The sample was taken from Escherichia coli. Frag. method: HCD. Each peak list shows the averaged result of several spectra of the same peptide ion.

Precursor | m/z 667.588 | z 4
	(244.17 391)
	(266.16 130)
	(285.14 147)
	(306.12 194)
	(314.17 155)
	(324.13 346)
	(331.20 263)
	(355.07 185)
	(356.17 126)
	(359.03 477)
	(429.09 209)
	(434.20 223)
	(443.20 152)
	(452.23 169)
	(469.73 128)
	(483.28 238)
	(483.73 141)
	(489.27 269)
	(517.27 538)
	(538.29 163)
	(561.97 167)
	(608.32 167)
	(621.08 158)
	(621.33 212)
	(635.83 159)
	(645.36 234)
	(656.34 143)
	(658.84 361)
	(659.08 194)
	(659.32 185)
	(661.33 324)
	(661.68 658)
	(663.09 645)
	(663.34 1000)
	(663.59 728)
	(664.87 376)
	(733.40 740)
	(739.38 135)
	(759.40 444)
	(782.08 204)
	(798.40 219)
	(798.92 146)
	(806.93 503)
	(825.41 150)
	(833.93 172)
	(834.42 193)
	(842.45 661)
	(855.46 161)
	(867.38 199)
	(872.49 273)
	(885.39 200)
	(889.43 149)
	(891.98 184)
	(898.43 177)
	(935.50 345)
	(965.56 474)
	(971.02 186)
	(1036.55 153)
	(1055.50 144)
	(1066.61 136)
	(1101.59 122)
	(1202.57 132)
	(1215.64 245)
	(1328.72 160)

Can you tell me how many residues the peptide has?
Length: 25 residues.

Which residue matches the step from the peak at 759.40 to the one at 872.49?
A gap of 113.09 fits leucine or isoleucine (L/I), residue mass 113.08.

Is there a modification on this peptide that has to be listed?
Negative.

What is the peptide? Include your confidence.
1) EGHKGSMASVAFHLNTQLNKGESPK	almost certain, 99%

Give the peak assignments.
244.17 [y2], 266.16 [int(HK)], 285.14 [int(FH)], 306.12 [b3-18], 314.17 [y3-17], 324.13 [b3], 331.20 [y3], 356.17 [int(AFH)], 443.20 [b9(2+)], 452.23 [b4], 483.73 [b10-18(2+)], 489.27 [y13(3+)], 517.27 [y5], 538.29 [y14(3+)], 561.97 [y15(3+)], 608.32 [y11(2+)], 621.08 [y23(4+)], 621.33 [y23(4+) iso1], 645.36 [y6], 663.09 [precursor-18(4+)], 663.34 [precursor-17(4+)], 663.59 [precursor-17(4+) iso1], 664.87 [y12(2+)], 733.40 [y13(2+)], 739.38 [y21(3+)], 759.40 [y7], 782.08 [y22(3+)], 806.93 [y14(2+)], 825.41 [b16-18(2+)], 833.93 [y15-17(2+)], 834.42 [y15-17(2+) iso1], 842.45 [y15(2+)], 855.46 [y8-17], 867.38 [b9-18], 872.49 [y8], 885.39 [b9], 889.43 [b17-18(2+)], 891.98 [y16(2+)], 898.43 [b17(2+)], 935.50 [y17(2+)], 971.02 [y18(2+)], 1036.55 [y19(2+)], 1055.50 [b11], 1101.59 [y10], 1202.57 [b12], 1215.64 [y11], 1328.72 [y12]